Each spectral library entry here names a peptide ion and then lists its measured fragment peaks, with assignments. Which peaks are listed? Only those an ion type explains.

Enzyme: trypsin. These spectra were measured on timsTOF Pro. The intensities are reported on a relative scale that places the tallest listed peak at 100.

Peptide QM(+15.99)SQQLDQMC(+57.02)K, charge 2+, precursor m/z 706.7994
259.072 10 [b2-NH3]
307.142 30 [y2]
346.104 9 [b3-NH3]
363.132 5 [b3]
375.131 6 [DQM internal]
438.181 25 [y3]
473.179 6 [b4-H2O]
474.164 15 [b4-NH3]
485.232 13 [QQLD internal]
548.234 8 [y4-H2O]
549.213 23 [y4-NH3]
566.240 29 [y4]
601.242 10 [b5-H2O]
602.220 32 [b5-NH3]
619.248 7 [b5]
681.267 100 [y5]
714.322 8 [b6-H2O]
715.303 23 [b6-NH3]
794.352 79 [y6]
847.364 12 [b7]
904.406 6 [y7-H2O]
905.383 35 [y7-NH3]
922.410 45 [y7]
957.409 16 [b8-H2O]
1032.452 36 [y8-H2O]
1050.471 14 [y8]
1120.472 8 [y9-NH3]
1137.498 67 [y9]
1412.594 47 [p]
ID confidence: 0.99